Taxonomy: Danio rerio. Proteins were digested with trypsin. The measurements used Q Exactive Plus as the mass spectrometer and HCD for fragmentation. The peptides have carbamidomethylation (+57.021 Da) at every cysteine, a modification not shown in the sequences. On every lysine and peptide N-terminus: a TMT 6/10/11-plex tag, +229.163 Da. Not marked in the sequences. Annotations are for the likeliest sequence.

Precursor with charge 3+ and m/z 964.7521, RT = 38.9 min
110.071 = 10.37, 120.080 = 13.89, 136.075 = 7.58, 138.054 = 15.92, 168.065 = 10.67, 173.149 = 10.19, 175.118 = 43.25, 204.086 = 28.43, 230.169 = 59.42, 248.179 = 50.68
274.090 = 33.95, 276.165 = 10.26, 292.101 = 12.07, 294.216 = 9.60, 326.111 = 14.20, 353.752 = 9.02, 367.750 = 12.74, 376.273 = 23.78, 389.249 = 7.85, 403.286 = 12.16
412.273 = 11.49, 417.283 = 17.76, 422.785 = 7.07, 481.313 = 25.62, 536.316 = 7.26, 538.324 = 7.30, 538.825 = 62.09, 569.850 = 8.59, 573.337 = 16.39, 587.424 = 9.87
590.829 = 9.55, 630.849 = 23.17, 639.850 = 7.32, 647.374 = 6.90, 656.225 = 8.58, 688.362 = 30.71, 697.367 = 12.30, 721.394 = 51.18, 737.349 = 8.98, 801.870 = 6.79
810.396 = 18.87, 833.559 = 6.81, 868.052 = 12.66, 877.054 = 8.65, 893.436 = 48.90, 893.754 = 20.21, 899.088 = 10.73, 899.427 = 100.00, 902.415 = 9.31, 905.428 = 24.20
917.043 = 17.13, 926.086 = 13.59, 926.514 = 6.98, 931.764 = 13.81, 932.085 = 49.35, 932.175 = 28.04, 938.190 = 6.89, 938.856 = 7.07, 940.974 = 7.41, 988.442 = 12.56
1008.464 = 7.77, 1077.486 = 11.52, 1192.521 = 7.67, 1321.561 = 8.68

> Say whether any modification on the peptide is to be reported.
Yes. To be listed: phosphorylation on S6 and phosphorylation on S11.

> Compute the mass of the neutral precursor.
Result 2891.234 Da; calc: (m/z − 1.00728) × 3.

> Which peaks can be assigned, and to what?
y1 (175.118); y2 (276.165); y3 (389.249); y4 (536.316); y6 (721.394); y8 (893.436); y9 (1008.464); b1 (587.424); b1^2+ (294.216); b2^2+ (367.750); b3 (833.559); b3^2+ (417.283); b4^2+ (481.313); b5^2+ (538.825); b8^2+ (737.349); b9^2+ (801.870); y10-H3PO4 (1077.486); y11-H3PO4 (1192.521); y12-H3PO4 (1321.561); b6-H3PO4^2+ (573.337); b7-H3PO4^2+ (630.849); b8-H3PO4^2+ (688.362); b10-H3PO4^2+ (810.396); precursor-H3PO4^3+ (932.085); immonium F (120.080); tag ion (230.169)

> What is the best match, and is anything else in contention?
* KFVQDS[+79.9663]DDEDS[+79.9663]DGDGQFLTR (0.99)

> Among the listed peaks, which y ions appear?
y1, y2, y3, y4, y6, y8 and y9.

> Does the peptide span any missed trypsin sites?
1: after K1.

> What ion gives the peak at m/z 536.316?
The m/z 536.316 peak is y4, meaning the last 4 residues (FLTR), charge 1+.